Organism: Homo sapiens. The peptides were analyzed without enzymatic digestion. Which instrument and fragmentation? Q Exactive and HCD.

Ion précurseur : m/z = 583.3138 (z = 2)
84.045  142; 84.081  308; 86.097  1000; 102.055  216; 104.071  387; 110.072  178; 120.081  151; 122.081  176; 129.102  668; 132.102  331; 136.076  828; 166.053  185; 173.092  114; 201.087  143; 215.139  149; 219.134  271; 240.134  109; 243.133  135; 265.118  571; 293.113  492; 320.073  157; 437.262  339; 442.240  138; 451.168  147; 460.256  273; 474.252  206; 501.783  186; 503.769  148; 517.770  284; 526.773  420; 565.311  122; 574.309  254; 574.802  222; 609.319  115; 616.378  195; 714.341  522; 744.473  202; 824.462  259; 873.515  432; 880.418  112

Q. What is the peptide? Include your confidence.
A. YEEKRQLSL [0.99]

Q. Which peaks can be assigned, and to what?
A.
84.05  E-H2O immonium
84.08  K-NH3 immonium
86.10  L/I immonium
102.06  E immonium
132.10  y1
136.08  Y immonium
219.13  y2
265.12  a2
293.11  b2
437.26  y7^2
474.25  b7^2
501.78  y8^2
517.77  b8^2
574.31  prec-H2O^2
574.80  prec-NH3^2
616.38  y5
744.47  y6
873.52  y7

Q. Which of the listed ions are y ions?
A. y1, y2, y5, y6, y7 and y8.